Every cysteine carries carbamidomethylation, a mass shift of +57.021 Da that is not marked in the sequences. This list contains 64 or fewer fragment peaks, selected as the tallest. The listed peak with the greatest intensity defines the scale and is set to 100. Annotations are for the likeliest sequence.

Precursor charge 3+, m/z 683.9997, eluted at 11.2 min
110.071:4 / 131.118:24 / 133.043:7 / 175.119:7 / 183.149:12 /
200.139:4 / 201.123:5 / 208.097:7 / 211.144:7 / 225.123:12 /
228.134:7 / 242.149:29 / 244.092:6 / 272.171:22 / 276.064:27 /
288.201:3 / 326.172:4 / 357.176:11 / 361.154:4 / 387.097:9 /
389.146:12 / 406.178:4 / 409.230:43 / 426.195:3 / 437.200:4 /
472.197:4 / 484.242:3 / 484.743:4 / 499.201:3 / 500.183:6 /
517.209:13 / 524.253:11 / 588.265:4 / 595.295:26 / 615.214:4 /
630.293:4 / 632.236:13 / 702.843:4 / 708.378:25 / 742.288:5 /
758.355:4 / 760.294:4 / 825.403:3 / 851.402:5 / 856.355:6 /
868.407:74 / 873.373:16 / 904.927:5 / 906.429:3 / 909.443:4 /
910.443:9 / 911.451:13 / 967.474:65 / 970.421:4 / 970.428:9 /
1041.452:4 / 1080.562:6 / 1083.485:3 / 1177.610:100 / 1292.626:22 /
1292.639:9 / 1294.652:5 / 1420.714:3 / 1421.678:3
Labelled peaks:
y10: 1177.61
y7: 868.41
y8: 967.47
y3: 409.23
b2: 242.15
int. CD: 276.06
y5: 595.30
y6: 708.38
y2: 272.17
b7: 873.37
b4: 517.21
int. CDL: 389.15
int. PI-CO: 183.15
b2-NH3: 225.12
y4: 524.25
int. DLQ: 357.18
b8: 970.43
y11: 1292.64
y1: 175.12
Imm-C(cam): 133.04
int. PI: 211.14
int. QD: 244.09
y9: 1080.56
b4-NH3: 500.18
b7-NH3: 856.36
y15²⁺: 904.93
int. DPI: 326.17
b6: 758.36
Imm-H: 110.07
b5: 630.29
y12: 1420.71
b4-H2O: 499.20
y7-NH3²⁺: 426.20
y8²⁺: 484.24
Proposed peptide: LQCDLQDPIVCLADHPR
Confidence: 99%
Could also be: nothing close
Modified residues: only the fixed ones
Molecular formula: C86H140N26O28S2
Precursor mass error: +0.0 ppm
Measured neutral mass: 2048.977 Da

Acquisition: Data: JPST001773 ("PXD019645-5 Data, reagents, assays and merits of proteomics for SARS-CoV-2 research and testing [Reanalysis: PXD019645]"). The proteins were cleaved with trypsin. Spectrometer: Orbitrap Fusion Lumos.